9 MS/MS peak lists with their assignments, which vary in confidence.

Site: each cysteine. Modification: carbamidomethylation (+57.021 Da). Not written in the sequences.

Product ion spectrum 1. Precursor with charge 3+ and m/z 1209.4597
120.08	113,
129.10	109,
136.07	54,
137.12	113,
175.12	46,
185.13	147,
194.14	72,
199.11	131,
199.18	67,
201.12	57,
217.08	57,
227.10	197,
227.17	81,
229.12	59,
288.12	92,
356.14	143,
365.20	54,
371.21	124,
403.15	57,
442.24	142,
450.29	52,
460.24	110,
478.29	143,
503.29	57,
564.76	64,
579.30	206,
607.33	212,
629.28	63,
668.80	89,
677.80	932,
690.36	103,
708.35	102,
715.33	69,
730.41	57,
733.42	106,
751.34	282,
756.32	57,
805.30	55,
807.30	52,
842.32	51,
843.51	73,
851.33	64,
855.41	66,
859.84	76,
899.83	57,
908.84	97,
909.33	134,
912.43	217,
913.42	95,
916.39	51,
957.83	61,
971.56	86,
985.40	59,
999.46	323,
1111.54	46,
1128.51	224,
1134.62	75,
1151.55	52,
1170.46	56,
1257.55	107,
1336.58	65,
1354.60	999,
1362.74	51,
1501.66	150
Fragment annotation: y1 +R(+10.01) = 185.13, y2 +W = 371.21, y3 +A = 442.24, y4 +H = 579.30, y5 +E = 708.35, y6 +F = 855.41, y7 +G = 912.43, y8 +S = 999.46, y9 +E = 1128.51, y9 2+ = 564.76, y10 +E = 1257.55, y10 2+ = 629.28, y11 +P = 1354.60, y11 2+ = 677.80, y12 +F = 1501.66, y12 2+ = 751.34, b2 +GK(+8.01) = 194.14, b4 +GN = 365.20, b5 +I = 478.29, b6 +E = 607.33, y11-H2O = 1336.58, y11-H2O 2+ = 668.80, b7-H3PO4 = 690.36, b17-H3PO4 2+ = 957.83, a5 = 450.29, internal PE-CO = 199.11, internal DL-CO = 201.12, internal DT = 217.08, internal PE = 227.10, internal DL = 229.12, internal DTA = 288.12, internal PEE = 356.14, internal DDTA = 403.15, F immonium = 120.08, y7 M+1 = 913.42
Possible identities:
1) GK(+8.01)GNIET(+79.97)S(+79.97)S(+79.97)EDEDDTADLFPEESGFEHAWR(+10.01) [tentative, 55%]
2) GK(+8.01)GNIET(+79.97)S(+79.97)SEDEDDT(+79.97)ADLFPEESGFEHAWR(+10.01) [doubtful, 20%]
3) GK(+8.01)GNIET(+79.97)SS(+79.97)EDEDDT(+79.97)ADLFPEESGFEHAWR(+10.01) [doubtful, 15%]
4) GK(+8.01)GNIETS(+79.97)S(+79.97)EDEDDT(+79.97)ADLFPEESGFEHAWR(+10.01) [doubtful, 5%]
The doubt is over which residue is modified.

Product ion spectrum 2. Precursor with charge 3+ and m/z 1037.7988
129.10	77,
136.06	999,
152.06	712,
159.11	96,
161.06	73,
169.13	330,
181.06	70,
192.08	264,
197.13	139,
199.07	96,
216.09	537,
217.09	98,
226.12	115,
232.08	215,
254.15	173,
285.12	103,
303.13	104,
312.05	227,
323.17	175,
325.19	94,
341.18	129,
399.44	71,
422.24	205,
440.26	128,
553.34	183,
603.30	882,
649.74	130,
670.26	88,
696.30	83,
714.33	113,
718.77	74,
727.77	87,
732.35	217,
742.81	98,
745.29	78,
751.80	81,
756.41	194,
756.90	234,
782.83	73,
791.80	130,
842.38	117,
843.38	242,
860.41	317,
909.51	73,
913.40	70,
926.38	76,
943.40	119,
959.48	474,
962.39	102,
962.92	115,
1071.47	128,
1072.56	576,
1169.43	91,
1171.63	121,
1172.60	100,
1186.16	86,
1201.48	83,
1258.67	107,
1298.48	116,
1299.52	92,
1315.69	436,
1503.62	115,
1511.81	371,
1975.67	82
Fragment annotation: y5 = 603.30, y6 +E = 732.35, y7 +Q = 860.41, y8 +V = 959.48, y9 +I = 1072.56, y10 +V = 1171.63, y11 +S = 1258.67, y12 +G = 1315.69, y14 +PV = 1511.81, y14 2+ = 756.41, b3 +SQS = 303.13, b10 = 1169.43, b11 +E = 1298.48, b11 2+ = 649.74, y1-H2O = 129.10, y7-NH3 = 843.38, b2-NH3 = 199.07, b3-H2O = 285.12, b9-H3PO4 = 943.40, b13-H2O 2+ = 727.77, b14-H2O 2+ = 791.80, internal PV-CO = 169.13, internal PV = 197.13, internal QP = 226.12, internal PVG = 254.15, internal QPV = 325.19, internal PVGS = 341.18, internal PVGSV = 440.26, internal PVGSVI = 553.34, y14 2+ M+1 = 756.90
Possible identities:
1) SQSS(+79.97)ERGNDQESSQPVGSVIVQEPTEEK [leaning, 75%]
2) SQS(+79.97)SERGNDQESSQPVGSVIVQEPTEEK [doubtful, 20%]
The doubt is over which residue is modified.

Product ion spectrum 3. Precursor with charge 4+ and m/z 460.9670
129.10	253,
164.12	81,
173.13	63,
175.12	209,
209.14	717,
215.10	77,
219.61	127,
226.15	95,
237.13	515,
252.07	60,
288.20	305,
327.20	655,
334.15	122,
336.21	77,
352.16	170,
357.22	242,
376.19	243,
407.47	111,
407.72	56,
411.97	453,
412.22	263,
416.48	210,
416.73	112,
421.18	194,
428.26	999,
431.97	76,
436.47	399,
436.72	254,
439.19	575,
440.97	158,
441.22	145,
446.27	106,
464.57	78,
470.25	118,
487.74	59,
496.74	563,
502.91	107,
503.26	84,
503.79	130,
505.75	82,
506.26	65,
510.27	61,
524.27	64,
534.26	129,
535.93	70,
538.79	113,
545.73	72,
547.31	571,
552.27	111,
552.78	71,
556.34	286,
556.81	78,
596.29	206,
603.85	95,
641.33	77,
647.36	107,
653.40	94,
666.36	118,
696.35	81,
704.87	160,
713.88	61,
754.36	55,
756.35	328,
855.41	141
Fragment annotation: y1 +R = 175.12, y2 +L = 288.20, y6 2+ = 376.19, b2 +HV = 237.13, b3 +D = 352.16, b4 +S = 439.19, b5 +L = 552.27, b9 2+ = 545.73, y3-H3PO4 = 357.22, y4-H3PO4 = 428.26, y6-H3PO4 = 653.40, y6-H3PO4 2+ = 327.20, y9-H3PO4 2+ = 552.78, y10-H3PO4 2+ = 596.29, y12-H3PO4 2+ = 696.35, b3-H2O = 334.15, b4-H2O = 421.18, b5-H2O = 534.26, b9-H3PO4 2+ = 496.74, a2 = 209.14, a5 = 524.27, precursor-H3PO4 4+ = 436.47, internal VD = 215.10, internal PK = 226.15, precursor-H3PO4 4+ M+1 = 436.72
Possible identities:
1) HVDSLSQRS(+79.97)PKAS(+79.97)LR [fairly confident, 95%]
Formula: C70H123N25O29P2
Theoretical neutral mass: 1839.8394 Da
Matched intensity: 57%
Residues whose order the peaks leave open: H1-V2, S6-S9, P10-S13

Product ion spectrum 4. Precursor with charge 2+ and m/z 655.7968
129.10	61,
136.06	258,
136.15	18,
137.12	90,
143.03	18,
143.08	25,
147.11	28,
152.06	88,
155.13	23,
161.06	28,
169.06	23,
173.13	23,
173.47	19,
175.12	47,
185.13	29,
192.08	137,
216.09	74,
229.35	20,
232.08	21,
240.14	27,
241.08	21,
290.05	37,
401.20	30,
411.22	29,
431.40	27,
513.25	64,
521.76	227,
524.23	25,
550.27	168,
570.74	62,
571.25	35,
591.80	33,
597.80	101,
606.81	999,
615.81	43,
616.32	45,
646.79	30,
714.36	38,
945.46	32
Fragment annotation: y1 +R = 175.12, y11 2+ = 570.74, y7-H3PO4 = 714.36, y8-H3PO4 2+ = 401.20, y10-H3PO4 = 945.46, y11-H3PO4 2+ = 521.76, y12-H3PO4 2+ = 550.27, precursor-H3PO4 2+ = 606.81, precursor-H2O 2+ = 646.79, y11 2+ M+1 = 571.25
Possible identities:
1) LGPGSSGGS(+79.97)ARER [leaning, 80%]
2) LGPGSS(+79.97)GGSARER [doubtful, 20%]
The doubt is over which residue is modified.

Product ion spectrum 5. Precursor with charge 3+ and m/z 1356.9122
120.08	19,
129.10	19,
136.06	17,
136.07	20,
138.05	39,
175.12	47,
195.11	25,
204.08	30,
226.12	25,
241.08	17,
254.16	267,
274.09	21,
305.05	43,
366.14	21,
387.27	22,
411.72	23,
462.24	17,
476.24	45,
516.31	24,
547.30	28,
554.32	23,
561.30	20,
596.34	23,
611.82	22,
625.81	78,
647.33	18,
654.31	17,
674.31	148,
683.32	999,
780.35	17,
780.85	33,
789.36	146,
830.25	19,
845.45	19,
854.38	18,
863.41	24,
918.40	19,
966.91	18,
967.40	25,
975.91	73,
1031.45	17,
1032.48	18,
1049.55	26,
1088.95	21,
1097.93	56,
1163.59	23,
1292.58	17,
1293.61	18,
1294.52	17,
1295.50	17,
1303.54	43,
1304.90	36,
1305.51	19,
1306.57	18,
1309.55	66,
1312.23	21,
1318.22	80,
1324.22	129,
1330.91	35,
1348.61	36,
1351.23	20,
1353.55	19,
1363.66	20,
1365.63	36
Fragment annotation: y1 +R = 175.12, y3 +VL = 387.27, y4 +E = 516.31, y7 +SLE = 845.45, y9 +GF = 1049.55, y10 +N = 1163.59, y12 +AE = 1363.66, b2 +RP = 254.16, b4 +WR = 596.34, b6 2+ +PE = 411.72, b7 2+ +E = 476.24, b9 2+ +AV = 561.30, b10 2+ +E = 625.81, b11 +D = 1365.63, b11 2+ = 683.32, b13 2+ +PD = 789.36, b15 2+ +EE = 918.40, b16 2+ +D = 975.91, b18 2+ +ED = 1097.93, y22-NH3 2+ = 1295.50, y23-H3PO4 2+ = 1303.54, b11-NH3 = 1348.61, b11-H2O 2+ = 674.31, b13-H2O 2+ = 780.35, b13-NH3 2+ = 780.85, b16-H2O 2+ = 966.91, b16-NH3 2+ = 967.40, b18-H2O 2+ = 1088.95, precursor-H3PO4 3+ = 1324.22, precursor-NH3 3+ = 1351.23, F immonium = 120.08
Possible identities:
1) RPWRPEEAVEDPDEEDEDNTS(+79.97)EAENGFSLEEVLR [leaning, 75%]
2) RPWRPEEAVEDPDEEDEDNT(+79.97)SEAENGFSLEEVLR [doubtful, 20%]
The doubt is over which residue is modified.

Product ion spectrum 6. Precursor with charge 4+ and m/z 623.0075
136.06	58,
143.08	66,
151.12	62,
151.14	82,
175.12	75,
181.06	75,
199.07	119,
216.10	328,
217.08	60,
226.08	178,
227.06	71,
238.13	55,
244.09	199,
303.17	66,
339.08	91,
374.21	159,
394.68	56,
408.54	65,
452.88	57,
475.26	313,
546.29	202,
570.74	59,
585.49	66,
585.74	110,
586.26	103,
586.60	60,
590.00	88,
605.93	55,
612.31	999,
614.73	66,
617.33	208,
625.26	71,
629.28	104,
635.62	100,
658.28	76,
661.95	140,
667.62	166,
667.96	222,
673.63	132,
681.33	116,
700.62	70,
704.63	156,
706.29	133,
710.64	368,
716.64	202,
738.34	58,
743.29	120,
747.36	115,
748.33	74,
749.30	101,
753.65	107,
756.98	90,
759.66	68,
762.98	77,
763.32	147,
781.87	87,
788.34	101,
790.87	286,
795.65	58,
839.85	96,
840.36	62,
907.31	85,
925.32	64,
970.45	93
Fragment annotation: y1 +R = 175.12, y2 +Q = 303.17, y3 +A = 374.21, y4 +T = 475.26, y4 2+ = 238.13, y5 +A = 546.29, y6 +A = 617.33, y11 2+ = 612.31, y11 3+ = 408.54, y15 2+ = 839.85, y16 3+ +H = 605.93, y19 3+ +DEG = 706.29, y20 3+ +E = 749.30, b2 +NE = 244.09, y14-H3PO4 2+ = 747.36, y15-H3PO4 2+ = 790.87, b2-H2O = 226.08, b2-NH3 = 227.06, a2 = 216.10, internal AA = 143.08, internal SE-H2O = 199.07, internal SE = 217.08, y15 2+ M+1 = 840.36
Possible identities:
1) NEEDEGHSNSS(+79.97)PRHSEAATAQR [fairly confident, 90%]
2) NEEDEGHSNS(+79.97)SPRHSEAATAQR [doubtful, 10%]
The doubt is over which residue is modified.
Formula: C93H146N35O44P
Theoretical neutral mass: 2488.0001 Da
Matched intensity: 49%
Residues whose order the peaks leave open: N1-E2, D4-G6, S8-S11, P12-E16

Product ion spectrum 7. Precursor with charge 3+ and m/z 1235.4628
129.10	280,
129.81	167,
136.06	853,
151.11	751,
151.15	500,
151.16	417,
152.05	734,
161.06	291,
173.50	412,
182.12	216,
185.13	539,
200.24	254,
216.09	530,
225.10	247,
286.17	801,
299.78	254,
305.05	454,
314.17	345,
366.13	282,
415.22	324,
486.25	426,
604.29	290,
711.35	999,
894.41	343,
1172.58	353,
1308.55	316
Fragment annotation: no assignments
Possible identities: unassigned

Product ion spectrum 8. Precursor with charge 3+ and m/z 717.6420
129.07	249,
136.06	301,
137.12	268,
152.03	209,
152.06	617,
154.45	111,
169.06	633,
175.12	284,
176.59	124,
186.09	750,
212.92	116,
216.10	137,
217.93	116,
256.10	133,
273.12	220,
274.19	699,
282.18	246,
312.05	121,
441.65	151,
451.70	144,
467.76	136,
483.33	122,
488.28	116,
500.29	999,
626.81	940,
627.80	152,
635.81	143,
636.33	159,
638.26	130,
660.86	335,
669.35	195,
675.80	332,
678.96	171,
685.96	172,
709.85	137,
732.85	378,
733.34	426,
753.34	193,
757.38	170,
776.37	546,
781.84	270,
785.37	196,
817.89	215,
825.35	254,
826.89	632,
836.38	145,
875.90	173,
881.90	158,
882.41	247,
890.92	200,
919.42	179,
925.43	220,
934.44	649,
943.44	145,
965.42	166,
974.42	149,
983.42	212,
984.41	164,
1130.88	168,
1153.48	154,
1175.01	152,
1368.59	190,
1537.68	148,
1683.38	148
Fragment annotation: y1 +R = 175.12, y2 +V = 274.19, y4 +PE = 500.29, y11 2+ = 675.80, y13 2+ +PD = 781.84, y14 2+ +S = 825.35, y15 2+ +T = 875.90, y17 2+ +SQ = 983.42, b2 +GQ = 186.09, b3 +S = 273.12, y7-H3PO4 = 757.38, y11-H3PO4 2+ = 626.81, y13-H3PO4 2+ = 732.85, y14-H3PO4 2+ = 776.37, y15-H3PO4 2+ = 826.89, y16-H3PO4 2+ = 890.92, y17-H3PO4 2+ = 934.44, y17-H2O 2+ = 974.42, b2-NH3 = 169.06, b3-NH3 = 256.10, internal QS = 216.10, y13-H3PO4 2+ M+1 = 733.34
Possible identities:
1) GQSQTSPDHRSDTSS(+79.97)PEVR [leaning, 80%]
2) GQSQTSPDHRSDTS(+79.97)SPEVR [doubtful, 15%]
The doubt is over which residue is modified.

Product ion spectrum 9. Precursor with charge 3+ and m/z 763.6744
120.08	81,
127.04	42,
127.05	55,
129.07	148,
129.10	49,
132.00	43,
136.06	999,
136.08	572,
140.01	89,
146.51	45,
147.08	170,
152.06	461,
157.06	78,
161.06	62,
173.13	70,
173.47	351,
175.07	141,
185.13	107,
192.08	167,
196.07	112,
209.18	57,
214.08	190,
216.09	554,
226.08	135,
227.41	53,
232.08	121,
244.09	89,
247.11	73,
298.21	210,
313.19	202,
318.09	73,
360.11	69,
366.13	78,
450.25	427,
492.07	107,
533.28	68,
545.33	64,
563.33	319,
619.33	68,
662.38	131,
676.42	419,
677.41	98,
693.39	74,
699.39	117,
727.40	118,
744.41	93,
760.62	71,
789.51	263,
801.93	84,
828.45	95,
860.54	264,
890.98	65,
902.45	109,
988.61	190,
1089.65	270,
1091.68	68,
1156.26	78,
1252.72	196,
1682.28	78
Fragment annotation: y1 +R(+10.01) = 185.13, y2 +Q = 313.19, y3 +H = 450.25, y4 +L = 563.33, y5 +L = 676.42, y6 +L = 789.51, y7 +A = 860.54, y8 +Q = 988.61, y9 +T = 1089.65, y9 2+ = 545.33, y10 +Y = 1252.72, y11 2+ +A = 662.38, y15 2+ = 902.45, b2 +SS = 175.07, b2-H2O = 157.06, b3-H3PO4 = 244.09, a2 = 147.08, internal ALL = 298.21, internal SDD = 318.09, Y immonium = 136.08, y5 M+1 = 677.41
Possible identities:
1) SSS(+79.97)SGSDDYAYTQALLLHQR(+10.01) [tentative, 40%]
2) SSSS(+79.97)GSDDYAYTQALLLHQR(+10.01) [doubtful, 30%]
3) SSSSGS(+79.97)DDYAYTQALLLHQR(+10.01) [doubtful, 10%]
4) SS(+79.97)SSGSDDYAYTQALLLHQR(+10.01) [doubtful, 10%]
The doubt is over which residue is modified.

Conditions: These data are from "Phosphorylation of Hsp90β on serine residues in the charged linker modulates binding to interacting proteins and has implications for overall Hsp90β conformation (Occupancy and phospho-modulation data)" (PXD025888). Sample from Homo sapiens. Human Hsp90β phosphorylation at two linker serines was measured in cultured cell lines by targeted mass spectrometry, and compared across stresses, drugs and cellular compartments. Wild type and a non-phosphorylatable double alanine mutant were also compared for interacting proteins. Measured on Orbitrap Fusion.